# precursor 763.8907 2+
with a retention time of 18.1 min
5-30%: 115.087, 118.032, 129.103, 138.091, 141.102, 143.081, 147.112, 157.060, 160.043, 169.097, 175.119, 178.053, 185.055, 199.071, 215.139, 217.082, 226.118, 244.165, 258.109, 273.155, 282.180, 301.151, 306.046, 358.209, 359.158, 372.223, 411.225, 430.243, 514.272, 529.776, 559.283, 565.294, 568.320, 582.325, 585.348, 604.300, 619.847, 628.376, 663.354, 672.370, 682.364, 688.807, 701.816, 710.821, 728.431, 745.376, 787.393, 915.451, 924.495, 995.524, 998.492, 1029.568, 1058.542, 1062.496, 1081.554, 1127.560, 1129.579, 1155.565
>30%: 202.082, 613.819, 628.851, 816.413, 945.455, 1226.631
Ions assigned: 175.119: y1+ +R; 585.348: y4+ +PQK[Carbamidomethyl]; 745.376: y5+ +C[Carbamidomethyl]; 816.413: y6+ +A; 945.455: y7+ +E; 1058.542: y8+ +L; 529.776: y8++; 1129.579: y9+ +A; 565.294: y9++; 1226.631: y10+ +P; 613.819: y10++; 663.354: y11++ +V; 202.082: b2+ +SN; 301.151: b3+ +V; 582.325: b6+ +PAL; 568.320: y4-NH3+; 185.055: b2-NH3+; 273.155: a3+; 141.102: internal-PA-CO; 169.097: internal-PA; 226.118: internal-PQ; 282.180: internal-PAL; 411.225: internal-PALE
Candidate: SNVPALEAC[Carbamidomethyl]PQK[Carbamidomethyl]R - 0.70 or none of these - 0.30
Observed mass: 1525.767 Da

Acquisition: Recorded for this sample: method: data-dependent acquisition. Cleaved with trypsin. MS/MS fragmentation: HCD.